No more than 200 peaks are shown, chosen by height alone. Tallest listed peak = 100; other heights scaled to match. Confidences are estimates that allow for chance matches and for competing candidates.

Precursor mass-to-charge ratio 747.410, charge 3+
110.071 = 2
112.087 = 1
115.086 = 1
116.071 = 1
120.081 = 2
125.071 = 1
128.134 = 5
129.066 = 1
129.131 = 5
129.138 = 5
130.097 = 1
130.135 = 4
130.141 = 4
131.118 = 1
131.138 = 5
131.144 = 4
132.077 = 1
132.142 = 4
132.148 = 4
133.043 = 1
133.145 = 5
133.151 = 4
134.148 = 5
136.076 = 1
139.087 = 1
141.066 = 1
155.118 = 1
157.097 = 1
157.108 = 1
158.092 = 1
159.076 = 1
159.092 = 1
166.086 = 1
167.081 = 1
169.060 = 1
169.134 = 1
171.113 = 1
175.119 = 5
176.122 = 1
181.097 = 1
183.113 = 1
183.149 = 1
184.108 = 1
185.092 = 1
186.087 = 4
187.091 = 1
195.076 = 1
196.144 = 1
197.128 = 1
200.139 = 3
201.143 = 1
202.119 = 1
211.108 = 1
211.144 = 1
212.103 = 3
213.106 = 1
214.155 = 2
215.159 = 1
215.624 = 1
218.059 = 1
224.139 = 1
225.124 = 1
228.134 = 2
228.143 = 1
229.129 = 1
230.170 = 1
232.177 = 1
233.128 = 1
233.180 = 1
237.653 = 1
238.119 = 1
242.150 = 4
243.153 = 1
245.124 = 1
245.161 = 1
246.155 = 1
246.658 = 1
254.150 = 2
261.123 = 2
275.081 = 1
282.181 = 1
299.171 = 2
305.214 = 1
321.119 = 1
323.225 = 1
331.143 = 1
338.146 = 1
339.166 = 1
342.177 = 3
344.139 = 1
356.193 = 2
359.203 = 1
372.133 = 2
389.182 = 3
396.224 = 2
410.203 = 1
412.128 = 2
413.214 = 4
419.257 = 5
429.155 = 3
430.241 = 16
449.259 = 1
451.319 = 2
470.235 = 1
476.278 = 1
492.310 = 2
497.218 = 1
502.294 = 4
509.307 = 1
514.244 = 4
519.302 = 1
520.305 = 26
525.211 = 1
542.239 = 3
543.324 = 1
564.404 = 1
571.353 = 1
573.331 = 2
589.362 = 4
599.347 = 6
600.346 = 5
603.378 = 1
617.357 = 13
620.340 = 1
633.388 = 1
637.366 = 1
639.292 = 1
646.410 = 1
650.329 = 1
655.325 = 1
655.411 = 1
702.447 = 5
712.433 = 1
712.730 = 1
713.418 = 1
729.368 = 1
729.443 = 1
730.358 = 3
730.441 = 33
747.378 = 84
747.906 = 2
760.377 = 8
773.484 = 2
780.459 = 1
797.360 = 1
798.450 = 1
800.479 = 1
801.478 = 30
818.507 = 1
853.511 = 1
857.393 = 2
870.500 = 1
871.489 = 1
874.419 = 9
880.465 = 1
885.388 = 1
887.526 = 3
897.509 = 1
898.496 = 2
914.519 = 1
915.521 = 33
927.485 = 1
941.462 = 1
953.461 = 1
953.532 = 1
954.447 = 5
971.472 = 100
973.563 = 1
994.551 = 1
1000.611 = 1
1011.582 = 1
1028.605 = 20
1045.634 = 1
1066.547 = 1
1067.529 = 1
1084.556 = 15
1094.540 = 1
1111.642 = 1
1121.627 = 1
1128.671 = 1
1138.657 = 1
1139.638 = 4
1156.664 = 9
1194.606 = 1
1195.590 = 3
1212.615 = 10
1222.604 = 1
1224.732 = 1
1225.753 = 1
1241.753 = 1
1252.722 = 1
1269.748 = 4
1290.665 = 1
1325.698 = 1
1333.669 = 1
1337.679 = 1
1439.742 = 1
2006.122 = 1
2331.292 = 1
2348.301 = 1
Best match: [+304.2071]-NTPLANLQIPNC[+57.0215]GLPSAR
Confidence: firm, 99%
Modifications: a TMTpro tag on the N-terminus and carbamidomethylation on C12; Formula: C90[13C]7H163N27[15N]2O29S; Monoisotopic mass: 2239.2068 Da; Matched intensity: 75%; Cleavages seen: 15 of 17; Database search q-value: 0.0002; Observed mass: 2239.208 Da; Order not fixed by the main ion series: C12-G13, P15-S16
What each peak is: 112.087 (Imm-R-NH3); 128.134 (reporter ion); 129.131 (reporter ion); 129.138 (reporter ion); 130.135 (reporter ion); 130.141 (reporter ion); 131.138 (reporter ion); 131.144 (reporter ion); 132.142 (reporter ion); 132.148 (reporter ion); 133.043 (Imm-C(cam)); 133.145 (reporter ion); 133.151 (reporter ion); 134.148 (reporter ion); 141.066 (int. SA-H2O); 157.097 (int. PS-CO); 157.108 (y1-H2O+); 158.092 (y1-NH3+); 159.076 (int. SA); 167.081 (int. PS-H2O); 171.113 (int. GL); 175.119 (y1+); 176.122 (y1+ 13C); 183.149 (int. PL-CO); 184.108 (int. PN-CO); 185.092 (int. PS); 186.087 (int. AN); 187.091 (int. AN 13C); 200.139 (int. NL-CO); 201.143 (int. NL-CO 13C); 211.144 (int. PL); 212.103 (int. PN); 213.106 (int. PN 13C); 214.155 (int. LQ-CO); 215.159 (int. LQ-CO 13C); 215.624 (y4++); 218.059 (int. C[+57.0215]G); 228.134 (int. NL); 228.143 (y2-H2O+); 229.129 (y2-NH3+); 242.150 (int. LQ); 243.153 (int. LQ 13C); 246.155 (y2+); 275.081 (int. NC[+57.0215]); 282.181 (int. PLA); 299.171 (int. LAN); 305.214 (tag ion); 331.143 (int. C[+57.0215]GL); 356.193 (int. NLQ); 372.133 (int. PNC[+57.0215]); 396.224 (int. PLAN); 413.214 (y4-NH3+); 419.257 (b1+); 429.155 (int. PNC[+57.0215]G); 430.241 (y4+); 492.310 (a2+); 502.294 (b2-H2O+); 509.307 (int. PLANL); 520.305 (b2+); 542.239 (int. PNC[+57.0215]GL); 543.324 (y5+); 589.362 (a3+); 599.347 (b3-H2O+); 617.357 (b3+); 637.366 (int. PLANLQ); 639.292 (int. PNC[+57.0215]GLP); 702.447 (a4+); 712.433 (b4-H2O+); 713.418 (b4-NH3+); 730.441 (b4+); 760.377 (y7+); 773.484 (a5+); 801.478 (b5+); 857.393 (y8-NH3+); 874.419 (y8+); 887.526 (a6+); 897.509 (b6-H2O+); 898.496 (b6-NH3+); 915.521 (b6+); 953.461 (y9-H2O+); 954.447 (y9-NH3+); 971.472 (y9+); 1000.611 (a7+); 1011.582 (b7-NH3+); 1028.605 (b7+); 1066.547 (y10-H2O+); 1067.529 (y10-NH3+); 1084.556 (y10+); 1128.671 (a8+); 1138.657 (b8-H2O+); 1139.638 (b8-NH3+); 1156.664 (b8+); 1194.606 (y11-H2O+); 1195.590 (y11-NH3+); 1212.615 (y11+); 1241.753 (a9+); 1252.722 (b9-NH3+); 1269.748 (b9+); 1325.698 (y12+); 1439.742 (y13+)

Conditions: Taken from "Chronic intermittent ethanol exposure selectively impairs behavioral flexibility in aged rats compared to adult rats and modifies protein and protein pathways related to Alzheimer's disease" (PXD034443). The sample was prepared from Rattus norvegicus. Conditions of this sample: material: hippocampus; time: aged (70 weeks old at start); tmt mix: ethanol gavage and water gavage rats; fraction: 11. Proteins were proteolysed with trypsin. For these measurements the instrument was Q Exactive HF.